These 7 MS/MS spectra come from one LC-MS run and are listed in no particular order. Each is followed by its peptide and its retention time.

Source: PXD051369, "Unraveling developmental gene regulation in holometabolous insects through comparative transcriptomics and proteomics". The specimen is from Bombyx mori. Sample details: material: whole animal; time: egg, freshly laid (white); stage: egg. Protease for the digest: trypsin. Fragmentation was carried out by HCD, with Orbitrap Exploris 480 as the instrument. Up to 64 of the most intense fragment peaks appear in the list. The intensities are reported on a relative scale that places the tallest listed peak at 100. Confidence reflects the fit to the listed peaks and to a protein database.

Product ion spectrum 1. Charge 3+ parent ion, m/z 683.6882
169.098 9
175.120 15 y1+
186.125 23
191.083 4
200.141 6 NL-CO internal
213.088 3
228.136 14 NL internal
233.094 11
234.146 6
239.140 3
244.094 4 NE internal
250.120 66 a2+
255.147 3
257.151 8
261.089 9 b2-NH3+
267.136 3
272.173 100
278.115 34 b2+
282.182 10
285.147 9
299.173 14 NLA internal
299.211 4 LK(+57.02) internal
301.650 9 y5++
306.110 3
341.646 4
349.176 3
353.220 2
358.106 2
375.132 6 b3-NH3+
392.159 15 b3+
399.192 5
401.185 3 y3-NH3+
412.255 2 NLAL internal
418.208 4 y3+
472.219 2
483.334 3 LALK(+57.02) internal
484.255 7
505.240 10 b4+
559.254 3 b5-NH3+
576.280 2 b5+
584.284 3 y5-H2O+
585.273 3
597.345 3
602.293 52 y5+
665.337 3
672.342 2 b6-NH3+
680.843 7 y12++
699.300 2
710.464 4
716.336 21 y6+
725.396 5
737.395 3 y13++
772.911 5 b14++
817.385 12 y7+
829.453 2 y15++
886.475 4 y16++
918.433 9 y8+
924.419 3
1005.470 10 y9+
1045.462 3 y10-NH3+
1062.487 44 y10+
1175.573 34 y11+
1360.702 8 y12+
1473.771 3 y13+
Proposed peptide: NYNLALK(+57.02)LGSTTNPSNER [highly likely]
tR = 74.4 min

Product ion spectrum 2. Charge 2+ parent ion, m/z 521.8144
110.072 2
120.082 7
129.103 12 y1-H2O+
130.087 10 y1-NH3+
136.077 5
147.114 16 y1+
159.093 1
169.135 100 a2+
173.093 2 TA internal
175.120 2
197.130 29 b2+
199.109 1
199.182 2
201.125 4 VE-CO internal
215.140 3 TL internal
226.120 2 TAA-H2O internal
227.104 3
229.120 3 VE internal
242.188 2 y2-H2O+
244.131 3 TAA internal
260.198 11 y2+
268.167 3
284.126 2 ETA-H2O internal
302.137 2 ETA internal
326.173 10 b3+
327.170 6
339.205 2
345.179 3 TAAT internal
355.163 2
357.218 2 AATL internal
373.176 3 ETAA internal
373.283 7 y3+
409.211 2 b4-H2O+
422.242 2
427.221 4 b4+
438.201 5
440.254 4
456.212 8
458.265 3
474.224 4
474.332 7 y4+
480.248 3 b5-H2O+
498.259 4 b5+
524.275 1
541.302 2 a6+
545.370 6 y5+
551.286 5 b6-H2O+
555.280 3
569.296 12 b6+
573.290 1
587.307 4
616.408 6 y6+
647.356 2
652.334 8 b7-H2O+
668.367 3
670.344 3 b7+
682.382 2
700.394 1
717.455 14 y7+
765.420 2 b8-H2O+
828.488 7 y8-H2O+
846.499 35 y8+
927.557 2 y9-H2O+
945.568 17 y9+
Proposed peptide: PVETAATLLK [almost certain]
tR = 88.4 min

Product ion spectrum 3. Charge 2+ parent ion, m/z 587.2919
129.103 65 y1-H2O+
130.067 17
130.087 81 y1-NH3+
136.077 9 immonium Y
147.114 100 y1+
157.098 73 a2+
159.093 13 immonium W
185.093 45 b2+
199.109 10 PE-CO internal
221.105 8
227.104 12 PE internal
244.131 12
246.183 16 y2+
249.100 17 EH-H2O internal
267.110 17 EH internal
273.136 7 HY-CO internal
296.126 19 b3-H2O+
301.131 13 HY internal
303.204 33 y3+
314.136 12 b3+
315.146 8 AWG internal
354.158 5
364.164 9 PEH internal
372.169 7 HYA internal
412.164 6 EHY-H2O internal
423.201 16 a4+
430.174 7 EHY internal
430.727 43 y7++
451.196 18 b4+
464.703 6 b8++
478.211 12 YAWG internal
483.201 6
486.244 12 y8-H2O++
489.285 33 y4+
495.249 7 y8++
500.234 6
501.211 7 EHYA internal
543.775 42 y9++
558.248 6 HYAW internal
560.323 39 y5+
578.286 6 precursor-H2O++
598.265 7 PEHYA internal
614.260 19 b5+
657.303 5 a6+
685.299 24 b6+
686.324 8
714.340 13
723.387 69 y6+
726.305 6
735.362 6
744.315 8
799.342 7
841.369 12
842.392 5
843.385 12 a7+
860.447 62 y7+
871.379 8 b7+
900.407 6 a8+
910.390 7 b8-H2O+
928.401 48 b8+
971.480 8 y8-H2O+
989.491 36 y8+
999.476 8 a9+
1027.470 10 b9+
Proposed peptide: SPEHYAWGVK [almost certain]
tR = 66.7 min

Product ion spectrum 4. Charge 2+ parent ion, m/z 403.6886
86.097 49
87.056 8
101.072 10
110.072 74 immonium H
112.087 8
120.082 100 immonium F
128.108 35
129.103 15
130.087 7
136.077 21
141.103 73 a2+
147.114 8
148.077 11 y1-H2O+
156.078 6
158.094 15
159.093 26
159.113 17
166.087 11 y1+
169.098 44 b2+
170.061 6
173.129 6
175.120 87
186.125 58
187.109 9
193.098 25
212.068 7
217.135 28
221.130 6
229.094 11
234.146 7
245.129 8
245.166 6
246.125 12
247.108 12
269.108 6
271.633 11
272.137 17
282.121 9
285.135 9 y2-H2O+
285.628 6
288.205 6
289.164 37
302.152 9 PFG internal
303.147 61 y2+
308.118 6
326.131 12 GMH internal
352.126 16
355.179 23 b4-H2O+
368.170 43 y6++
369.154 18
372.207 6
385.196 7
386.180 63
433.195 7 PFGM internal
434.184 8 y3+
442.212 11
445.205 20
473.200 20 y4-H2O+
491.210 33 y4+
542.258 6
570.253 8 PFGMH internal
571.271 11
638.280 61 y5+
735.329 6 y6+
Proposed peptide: APFGMHF [almost certain]
tR = 87.1 min

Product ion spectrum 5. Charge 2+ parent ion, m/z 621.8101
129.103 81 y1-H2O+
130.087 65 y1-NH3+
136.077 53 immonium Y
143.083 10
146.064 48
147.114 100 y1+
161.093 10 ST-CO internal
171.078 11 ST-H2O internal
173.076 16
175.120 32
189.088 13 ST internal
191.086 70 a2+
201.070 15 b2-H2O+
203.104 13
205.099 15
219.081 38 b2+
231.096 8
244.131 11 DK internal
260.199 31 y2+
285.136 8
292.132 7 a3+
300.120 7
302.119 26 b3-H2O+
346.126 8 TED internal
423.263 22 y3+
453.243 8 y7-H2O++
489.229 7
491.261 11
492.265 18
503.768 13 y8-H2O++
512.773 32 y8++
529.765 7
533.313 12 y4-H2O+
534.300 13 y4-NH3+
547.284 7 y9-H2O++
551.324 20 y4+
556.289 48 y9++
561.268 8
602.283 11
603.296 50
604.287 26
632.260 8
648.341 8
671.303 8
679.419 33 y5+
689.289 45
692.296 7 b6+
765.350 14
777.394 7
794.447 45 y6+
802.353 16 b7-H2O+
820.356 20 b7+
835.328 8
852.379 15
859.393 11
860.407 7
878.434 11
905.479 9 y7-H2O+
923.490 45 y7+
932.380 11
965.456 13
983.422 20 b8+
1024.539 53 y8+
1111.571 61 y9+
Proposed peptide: MSTEDKQYLK [almost certain]
tR = 44.0 min

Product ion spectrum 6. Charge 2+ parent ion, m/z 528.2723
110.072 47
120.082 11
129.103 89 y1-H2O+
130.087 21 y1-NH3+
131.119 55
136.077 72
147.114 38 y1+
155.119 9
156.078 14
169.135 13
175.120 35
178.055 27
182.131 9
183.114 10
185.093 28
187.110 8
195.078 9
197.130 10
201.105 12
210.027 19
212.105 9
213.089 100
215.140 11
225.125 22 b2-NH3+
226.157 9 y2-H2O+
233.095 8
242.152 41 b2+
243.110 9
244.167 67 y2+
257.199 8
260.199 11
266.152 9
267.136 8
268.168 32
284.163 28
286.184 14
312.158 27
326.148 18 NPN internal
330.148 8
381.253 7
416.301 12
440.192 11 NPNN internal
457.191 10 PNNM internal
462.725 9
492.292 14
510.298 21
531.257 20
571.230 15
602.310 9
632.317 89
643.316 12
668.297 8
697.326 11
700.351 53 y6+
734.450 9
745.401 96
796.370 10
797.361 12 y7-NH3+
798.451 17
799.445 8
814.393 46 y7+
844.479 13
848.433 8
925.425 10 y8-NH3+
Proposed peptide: LQNPNNMPK [almost certain]
tR = 34.9 min

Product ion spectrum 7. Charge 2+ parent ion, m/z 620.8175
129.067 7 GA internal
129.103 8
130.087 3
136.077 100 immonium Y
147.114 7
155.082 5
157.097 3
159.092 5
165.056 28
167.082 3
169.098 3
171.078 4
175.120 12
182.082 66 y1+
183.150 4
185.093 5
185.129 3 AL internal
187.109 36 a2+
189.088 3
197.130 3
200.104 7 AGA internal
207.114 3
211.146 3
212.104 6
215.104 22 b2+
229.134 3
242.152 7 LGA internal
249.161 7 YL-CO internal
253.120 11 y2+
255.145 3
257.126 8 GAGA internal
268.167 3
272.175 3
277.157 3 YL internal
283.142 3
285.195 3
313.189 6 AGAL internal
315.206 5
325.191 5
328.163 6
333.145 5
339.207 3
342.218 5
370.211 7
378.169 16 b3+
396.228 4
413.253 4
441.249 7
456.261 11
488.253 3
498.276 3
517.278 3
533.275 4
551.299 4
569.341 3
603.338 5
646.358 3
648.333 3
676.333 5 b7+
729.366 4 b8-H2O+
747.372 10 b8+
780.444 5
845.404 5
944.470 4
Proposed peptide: DVYLGAGALAGAY [almost certain]
tR = 105.8 min